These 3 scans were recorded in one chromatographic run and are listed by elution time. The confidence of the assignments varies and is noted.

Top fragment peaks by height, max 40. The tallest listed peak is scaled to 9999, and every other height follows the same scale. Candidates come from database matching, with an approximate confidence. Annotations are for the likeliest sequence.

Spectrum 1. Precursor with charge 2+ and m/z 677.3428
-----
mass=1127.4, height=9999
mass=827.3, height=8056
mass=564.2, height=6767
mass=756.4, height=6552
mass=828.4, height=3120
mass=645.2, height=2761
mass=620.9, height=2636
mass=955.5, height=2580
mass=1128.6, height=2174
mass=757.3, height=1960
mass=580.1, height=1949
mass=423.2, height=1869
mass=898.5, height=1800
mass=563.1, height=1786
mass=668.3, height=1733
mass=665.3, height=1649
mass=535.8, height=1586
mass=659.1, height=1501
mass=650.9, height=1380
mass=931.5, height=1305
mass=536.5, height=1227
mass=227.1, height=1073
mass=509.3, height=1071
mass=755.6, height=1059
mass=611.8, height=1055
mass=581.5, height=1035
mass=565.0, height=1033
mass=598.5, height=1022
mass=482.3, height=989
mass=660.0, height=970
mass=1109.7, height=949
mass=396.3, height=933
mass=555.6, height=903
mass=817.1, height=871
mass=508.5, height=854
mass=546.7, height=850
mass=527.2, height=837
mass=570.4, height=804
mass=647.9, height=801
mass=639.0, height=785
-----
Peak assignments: 423.2 [y3 +M(ox)EK] | 756.4 [y6 +GYL] | 827.3 [y7 +A] | 898.5 [y8 +A] | 955.5 [y9 +G] | 535.8 [y10++ +N(deam)] | 1127.4 [y11 +G] | 564.2 [y11++] | 620.9 [y12++ +L] | 227.1 [b2 +IL] | 527.2 [b6] | 931.5 [b10] | 509.3 [b6-H2O] | 580.1 [b7-H2O] | 668.3 [prec-H2O++] | 757.3 [y6 13C] | 828.4 [y7 13C] | 1128.6 [y11 13C]
Candidates:
1. ILGN(deam)GAAGYLM(ox)EK - 0.98
Precursor error: +4.8 ppm; Bond coverage: 8 of 12; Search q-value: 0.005

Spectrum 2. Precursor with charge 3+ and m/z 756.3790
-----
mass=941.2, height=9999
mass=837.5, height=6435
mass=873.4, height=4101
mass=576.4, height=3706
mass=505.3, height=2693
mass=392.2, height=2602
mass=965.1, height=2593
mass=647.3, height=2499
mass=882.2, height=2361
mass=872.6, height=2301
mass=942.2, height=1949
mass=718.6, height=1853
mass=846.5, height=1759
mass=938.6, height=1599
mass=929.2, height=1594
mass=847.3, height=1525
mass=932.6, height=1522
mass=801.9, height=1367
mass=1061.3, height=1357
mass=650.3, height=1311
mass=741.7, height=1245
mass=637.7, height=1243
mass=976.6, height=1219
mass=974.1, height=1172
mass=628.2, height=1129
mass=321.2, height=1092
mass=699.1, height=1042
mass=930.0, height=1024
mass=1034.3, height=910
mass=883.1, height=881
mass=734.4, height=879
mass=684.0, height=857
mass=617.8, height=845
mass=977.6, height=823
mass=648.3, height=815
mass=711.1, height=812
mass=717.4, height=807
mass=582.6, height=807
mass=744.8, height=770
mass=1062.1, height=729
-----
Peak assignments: 321.2 [y2 +C(pam)K] | 392.2 [y3 +A] | 505.3 [y4 +L] | 576.4 [y5 +A] | 647.3 [y6 +A] | 976.6 [y9 +EEA] | 941.2 [y17++] | 734.4 [b7] | 711.1 [b13++] | 846.5 [b16++ +EAA] | 882.2 [b17++ +A] | 938.6 [b18++ +L] | 974.1 [b19++ +A] | 801.9 [b15-H2O++] | 837.5 [b16-H2O++] | 965.1 [b19-H2O++] | 873.4 [b17-H2O++ or b17-NH3++] | 648.3 [y6 13C] | 977.6 [y9 13C]
Candidates:
1. ESGLPLHPAQNFEEAAALAC(pam)K - 0.75

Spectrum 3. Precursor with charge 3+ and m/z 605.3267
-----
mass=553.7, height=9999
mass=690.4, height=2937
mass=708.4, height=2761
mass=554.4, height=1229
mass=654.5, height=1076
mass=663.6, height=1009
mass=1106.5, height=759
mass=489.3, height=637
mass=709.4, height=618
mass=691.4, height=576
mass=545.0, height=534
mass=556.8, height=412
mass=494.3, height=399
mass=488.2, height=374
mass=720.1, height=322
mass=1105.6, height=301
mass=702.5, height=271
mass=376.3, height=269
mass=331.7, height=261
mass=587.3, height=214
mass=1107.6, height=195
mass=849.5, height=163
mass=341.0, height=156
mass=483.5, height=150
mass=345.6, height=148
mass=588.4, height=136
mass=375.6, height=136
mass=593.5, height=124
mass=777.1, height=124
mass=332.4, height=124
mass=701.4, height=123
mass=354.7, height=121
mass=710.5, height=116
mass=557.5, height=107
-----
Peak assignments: 376.3 [y4] | 489.3 [y5 +I] | 702.5 [y7 +NV] | 849.5 [y8 +F] | 1106.5 [y10 +PC(cam)] | 553.7 [y10++] | 556.8 [b9++] | 663.6 [b11++ +NV] | 720.1 [b12++ +I] | 545.0 [y10-H2O++] | 494.3 [b4-H2O] | 690.4 [b6-H2O] | 654.5 [b11-H2O++] | 708.4 [b6 or y13++] | 1107.6 [y10 13C]
Candidates:
1. ELRLPVPC(cam)FNVIN(deam)GGK - 0.80

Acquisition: Organism: Trypanosoma brucei. The study examines whether the Trypanosoma brucei zinc-finger protein UMSBP2 acts as a chromatin remodeler. Proteins binding UMSBP2 were captured from cell lysate on an affinity column carrying UMSBP2, eluted with high salt, separated by SDS-PAGE, and gel bands were identified by LC-MS/MS. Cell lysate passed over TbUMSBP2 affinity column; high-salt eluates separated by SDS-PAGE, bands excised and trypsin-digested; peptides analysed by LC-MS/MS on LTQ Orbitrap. Sample conditions: material: cell lysate; treatment: affinity pull-down with TbUMSBP2 bait; extract: high-salt eluate, SDS-PAGE gel band, tryptic digest. Digestion enzyme: trypsin. Spectra were acquired by CID fragmentation; the instrument was LTQ Orbitrap. Fragment tolerance: 0.5 m/z.